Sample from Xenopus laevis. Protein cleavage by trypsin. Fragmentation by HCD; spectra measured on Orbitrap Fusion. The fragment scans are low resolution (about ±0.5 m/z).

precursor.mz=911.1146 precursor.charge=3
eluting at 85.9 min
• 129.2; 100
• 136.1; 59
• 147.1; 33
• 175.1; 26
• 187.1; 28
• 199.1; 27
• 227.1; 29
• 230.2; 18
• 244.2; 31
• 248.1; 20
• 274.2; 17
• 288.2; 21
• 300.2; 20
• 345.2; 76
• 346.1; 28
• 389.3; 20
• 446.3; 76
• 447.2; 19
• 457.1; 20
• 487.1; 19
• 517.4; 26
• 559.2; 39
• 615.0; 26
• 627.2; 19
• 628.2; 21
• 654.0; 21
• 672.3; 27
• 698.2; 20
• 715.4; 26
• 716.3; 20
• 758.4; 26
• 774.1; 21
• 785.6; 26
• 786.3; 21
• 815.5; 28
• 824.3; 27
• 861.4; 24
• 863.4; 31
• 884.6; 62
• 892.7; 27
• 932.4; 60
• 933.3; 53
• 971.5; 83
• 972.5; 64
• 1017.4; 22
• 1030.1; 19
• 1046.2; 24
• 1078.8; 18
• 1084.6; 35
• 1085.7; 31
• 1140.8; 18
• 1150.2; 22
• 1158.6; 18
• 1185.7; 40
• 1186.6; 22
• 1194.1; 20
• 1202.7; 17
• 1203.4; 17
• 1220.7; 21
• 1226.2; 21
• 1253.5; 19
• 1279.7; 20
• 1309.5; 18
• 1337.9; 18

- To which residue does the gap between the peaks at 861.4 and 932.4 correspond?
  The residue matching the gap of 71.0 is alanine (A), residue mass 71.0.

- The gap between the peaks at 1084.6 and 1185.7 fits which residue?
  The gap comes to 101.1. The residue that fits is threonine (T), residue mass 101.0.

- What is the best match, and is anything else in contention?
  SSLDFSHSAPGGCGDQTLGELLLTPTK
Match probability: 99%

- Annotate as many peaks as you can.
  147.1 -> y1+ +K; 248.1 -> y2+ +T; 345.2 -> y3+ +P; 446.3 -> y4+ +T; 559.2 -> y5+ +L; 672.3 -> y6+ +L; 785.6 -> y7+ +L; 971.5 -> y9+ +GE; 1084.6 -> y10+ +L; 1185.7 -> y11+ +T; 175.1 -> b2+ +SS; 288.2 -> b3+ +L; 861.4 -> b8+; 932.4 -> b9+ +A; 774.1 -> b16++; 824.3 -> b17++ +T; 1194.1 -> b24++; 230.2 -> y2-H2O+; 815.5 -> b17-H2O++ or y24+++; 447.2 -> y4+ isotope; 972.5 -> y9+ isotope; 1186.6 -> y11+ isotope

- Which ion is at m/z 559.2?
  The peak at m/z 559.2 is the ion y5+, which here means the last 5 residues (LTPTK), charge 1+.

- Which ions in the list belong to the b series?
  b2, b3, b8, b9, b16, b17 and b24.

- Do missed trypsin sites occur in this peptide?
  None.